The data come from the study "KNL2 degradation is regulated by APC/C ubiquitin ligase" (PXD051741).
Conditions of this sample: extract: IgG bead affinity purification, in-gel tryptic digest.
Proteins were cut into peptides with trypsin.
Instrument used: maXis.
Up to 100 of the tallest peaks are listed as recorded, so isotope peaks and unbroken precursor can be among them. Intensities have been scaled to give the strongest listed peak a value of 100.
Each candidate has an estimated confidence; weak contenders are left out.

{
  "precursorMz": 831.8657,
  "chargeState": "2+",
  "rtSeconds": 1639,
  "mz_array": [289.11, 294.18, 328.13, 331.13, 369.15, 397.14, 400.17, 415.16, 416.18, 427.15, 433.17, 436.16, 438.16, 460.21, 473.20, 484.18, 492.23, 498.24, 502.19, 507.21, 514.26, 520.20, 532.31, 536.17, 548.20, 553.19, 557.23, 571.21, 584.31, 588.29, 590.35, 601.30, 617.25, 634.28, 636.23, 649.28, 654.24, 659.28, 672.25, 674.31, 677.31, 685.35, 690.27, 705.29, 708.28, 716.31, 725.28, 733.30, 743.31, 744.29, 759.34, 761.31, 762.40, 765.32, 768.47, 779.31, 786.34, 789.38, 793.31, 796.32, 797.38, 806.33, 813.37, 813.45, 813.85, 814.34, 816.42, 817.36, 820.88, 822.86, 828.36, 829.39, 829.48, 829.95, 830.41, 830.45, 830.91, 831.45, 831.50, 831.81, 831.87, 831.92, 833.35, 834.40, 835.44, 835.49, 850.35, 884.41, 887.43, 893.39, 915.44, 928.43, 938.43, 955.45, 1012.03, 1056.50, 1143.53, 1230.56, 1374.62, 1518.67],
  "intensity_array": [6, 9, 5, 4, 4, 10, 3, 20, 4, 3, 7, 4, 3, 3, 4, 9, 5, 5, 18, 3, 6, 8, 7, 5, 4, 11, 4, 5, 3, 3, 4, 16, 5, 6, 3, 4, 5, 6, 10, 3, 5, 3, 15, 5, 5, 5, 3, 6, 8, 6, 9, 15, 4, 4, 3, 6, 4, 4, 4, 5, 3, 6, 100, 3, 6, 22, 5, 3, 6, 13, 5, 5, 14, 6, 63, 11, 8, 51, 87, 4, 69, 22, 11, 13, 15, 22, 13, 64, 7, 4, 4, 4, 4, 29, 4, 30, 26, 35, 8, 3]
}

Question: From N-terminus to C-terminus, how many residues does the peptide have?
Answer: It has 18 residues.

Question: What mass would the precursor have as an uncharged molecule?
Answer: By the relation M = (m/z − 1.00728) × 2, M is 1661.717 Da.

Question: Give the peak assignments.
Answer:
mz,ion
294.18,y2 +FK
514.26,y4 +GY
601.30,y5 +S
813.37,y7 +PD
884.41,y8 +A
955.45,y9 +A
1056.50,y10 +T
1143.53,y11 +S
1230.56,y12 +S
1374.62,y14 +GS
1518.67,y16 +GS
289.11,b4
433.17,b6 +GS
520.20,b7 +S
708.28,b9 +ST
779.31,b10 +A
850.35,b11 +A
938.43,y9-NH3
328.13,b5-H2O
415.16,b6-H2O
502.19,b7-H2O
690.27,b9-H2O
761.31,b10-H2O
822.86,prec-H2O++
831.87,prec++

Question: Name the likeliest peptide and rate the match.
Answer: GSGSGSSSTAAPDSGYFK
Match confidence: 99%

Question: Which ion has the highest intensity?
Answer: It is y7 at m/z 813.37: the last 7 residues (PDSGYFK), charge 1+.